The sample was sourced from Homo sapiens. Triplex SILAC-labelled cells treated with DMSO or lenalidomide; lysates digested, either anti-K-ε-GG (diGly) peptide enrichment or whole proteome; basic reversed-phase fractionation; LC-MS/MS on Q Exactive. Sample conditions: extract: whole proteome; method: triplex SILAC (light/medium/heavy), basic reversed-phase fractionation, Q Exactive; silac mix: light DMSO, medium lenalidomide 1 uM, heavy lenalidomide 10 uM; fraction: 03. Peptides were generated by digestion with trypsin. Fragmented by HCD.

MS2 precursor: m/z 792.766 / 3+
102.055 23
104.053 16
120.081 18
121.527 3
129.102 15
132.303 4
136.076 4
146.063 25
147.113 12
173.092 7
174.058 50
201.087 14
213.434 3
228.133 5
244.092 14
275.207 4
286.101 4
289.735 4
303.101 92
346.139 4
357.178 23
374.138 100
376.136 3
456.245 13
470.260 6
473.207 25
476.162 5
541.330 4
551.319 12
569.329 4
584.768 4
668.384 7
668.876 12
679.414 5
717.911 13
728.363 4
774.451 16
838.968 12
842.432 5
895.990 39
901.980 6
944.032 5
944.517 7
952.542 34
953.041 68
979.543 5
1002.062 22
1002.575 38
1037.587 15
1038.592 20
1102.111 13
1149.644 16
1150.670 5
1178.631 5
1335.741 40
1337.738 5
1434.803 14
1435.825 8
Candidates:
1) [Acetyl]-MEAVLNELVSVEDLLKFEKK | near certain, 99%
Chemical formula: C107H178N24O34S
Calculated monoisotopic mass: 2375.2658 Da
Intensity explained: 83%
Backbone bonds with an ion: 14 of 19
Species: Homo sapiens
Neutral mass: 2375.276 Da
Order taken from the database: S10-V11, E12-L15, F17-E18
Interpreted peaks: b3 (374.138), b2 (303.101), y16^2+ iso1 (953.041), b1 (174.058), y11 (1335.741), y15^2+ (895.990), y16^2+ (952.542), b4 (473.207), a1 (146.063), immonium E (102.055), internal-LNE (357.178), y17^2+ (1002.062), immonium F (120.081), immonium M (104.053), y9 (1149.644), y13^2+ (774.451), y18^2+ (1037.587), y1-18 (129.102), internal-EA (201.087), internal-NE (244.092), y12 (1434.803), internal-VLNE (456.245), y19^2+ (1102.111), y12^2+ (717.911), y4 (551.319), y14^2+ (838.968), y1 (147.113), y11^2+ (668.384), internal-EA-28 (173.092), internal-LNEL (470.260), y16-17^2+ (944.032), y5 (679.414), internal-LN (228.133), a3 (346.139), y2 (275.207)